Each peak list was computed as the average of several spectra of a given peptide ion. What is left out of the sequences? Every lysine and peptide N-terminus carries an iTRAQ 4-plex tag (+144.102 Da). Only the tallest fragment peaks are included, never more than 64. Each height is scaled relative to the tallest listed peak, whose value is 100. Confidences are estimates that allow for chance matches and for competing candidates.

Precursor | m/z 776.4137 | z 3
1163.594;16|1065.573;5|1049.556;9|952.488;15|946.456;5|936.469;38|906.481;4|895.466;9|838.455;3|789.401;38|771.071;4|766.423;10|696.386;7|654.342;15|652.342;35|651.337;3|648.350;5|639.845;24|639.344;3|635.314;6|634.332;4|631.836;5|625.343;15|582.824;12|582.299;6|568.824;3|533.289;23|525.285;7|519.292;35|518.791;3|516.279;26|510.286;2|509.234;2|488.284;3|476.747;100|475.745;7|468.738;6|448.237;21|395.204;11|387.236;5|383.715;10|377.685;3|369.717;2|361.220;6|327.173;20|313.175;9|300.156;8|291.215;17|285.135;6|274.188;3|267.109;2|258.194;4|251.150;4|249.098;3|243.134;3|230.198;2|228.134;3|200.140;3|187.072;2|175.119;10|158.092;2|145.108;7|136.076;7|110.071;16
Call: LEEHLEGIVNIFHQYSVR, confident, 99%
Formula: C103[13C]3H163N28[15N]O30 | Backbone bonds with an ion: 16 of 17
Peak identities:
175.119,y1
274.188,y2
361.220,y3
652.342,y5
789.401,y6
395.204,y6²⁺
936.469,y7
468.738,y7²⁺
1049.556,y8
525.285,y8²⁺
1163.594,y9
582.299,y9²⁺
631.836,y10²⁺
906.481,y15²⁺
258.194,b1
387.236,b2
516.279,b3
327.173,b4²⁺
766.423,b5
383.715,b5²⁺
895.466,b6
448.237,b6²⁺
952.488,b7
476.747,b7²⁺
1065.573,b8
533.289,b8²⁺
582.824,b9²⁺
639.845,b10²⁺
696.386,b11²⁺
838.455,b13²⁺
158.092,y1-NH3
634.332,y5-H2O
230.198,a1
488.284,a3
187.072,internal EG
200.140,internal NI-CO
228.134,internal NI
243.134,internal LE
249.098,internal EH-H2O
251.150,internal HL
267.109,internal EH
285.135,internal FH
300.156,internal LEG
509.234,internal EEHL
110.071,H immonium
136.076,Y immonium
145.108,intact tag

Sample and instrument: In terms of species, the sample is from Plasmodium falciparum. Fragmentation mode: HCD.